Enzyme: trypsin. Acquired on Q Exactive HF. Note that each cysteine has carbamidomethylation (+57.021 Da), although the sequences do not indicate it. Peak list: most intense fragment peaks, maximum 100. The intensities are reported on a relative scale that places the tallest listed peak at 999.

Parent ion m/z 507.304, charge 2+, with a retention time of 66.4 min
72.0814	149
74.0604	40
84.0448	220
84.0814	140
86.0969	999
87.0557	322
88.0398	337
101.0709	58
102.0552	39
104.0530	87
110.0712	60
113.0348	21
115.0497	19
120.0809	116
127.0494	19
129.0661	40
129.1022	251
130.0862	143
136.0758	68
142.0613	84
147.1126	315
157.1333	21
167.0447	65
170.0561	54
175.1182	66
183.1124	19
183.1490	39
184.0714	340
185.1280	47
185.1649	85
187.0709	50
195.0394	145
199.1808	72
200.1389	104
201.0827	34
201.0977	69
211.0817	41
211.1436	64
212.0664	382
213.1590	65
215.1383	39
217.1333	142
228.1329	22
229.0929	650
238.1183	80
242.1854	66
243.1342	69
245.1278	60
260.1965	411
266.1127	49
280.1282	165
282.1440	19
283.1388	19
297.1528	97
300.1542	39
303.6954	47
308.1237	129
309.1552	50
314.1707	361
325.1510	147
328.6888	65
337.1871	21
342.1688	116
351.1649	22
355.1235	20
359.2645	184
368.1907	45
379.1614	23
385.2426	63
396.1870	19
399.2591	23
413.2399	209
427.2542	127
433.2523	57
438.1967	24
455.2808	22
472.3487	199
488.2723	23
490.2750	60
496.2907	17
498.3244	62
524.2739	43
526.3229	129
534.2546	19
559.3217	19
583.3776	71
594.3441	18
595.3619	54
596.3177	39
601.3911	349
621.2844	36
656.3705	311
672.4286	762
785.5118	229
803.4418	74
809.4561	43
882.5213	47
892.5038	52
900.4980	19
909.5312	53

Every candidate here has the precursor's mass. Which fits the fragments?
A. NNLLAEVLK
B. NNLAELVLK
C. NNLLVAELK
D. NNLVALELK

Result: B, NNLAELVLK. Counting the matched b and y ions gives 6 for A, 8 for B, 5 for C and 5 for D.

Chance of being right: 99%
Peak annotations:
72.0814: V immonium
84.0448: E-H2O immonium
84.0814: K-NH3 immonium
86.0969: L/I immonium
87.0557: a1
102.0552: E immonium
129.1022: y1-H2O
130.0862: y1-NH3
147.1126: y1
157.1333: internal-LA-CO
185.1280: internal-LA
185.1649: internal-LV-CO
200.1389: internal-NL-CO
201.0977: a2
211.0817: b2-H2O
212.0664: b2-NH3
213.1590: internal-LV
215.1383: internal-EL-CO
228.1329: internal-NL
229.0929: b2
242.1854: y2-H2O
243.1342: internal-EL
260.1965: y2
314.1707: internal-LAE
325.1510: b3-NH3
359.2645: y3
396.1870: b4-NH3
413.2399: internal-AELV
427.2542: internal-LAEL
472.3487: y4
583.3776: y5-H2O
601.3911: y5
672.4286: y6
785.5118: y7
882.5213: y8-NH3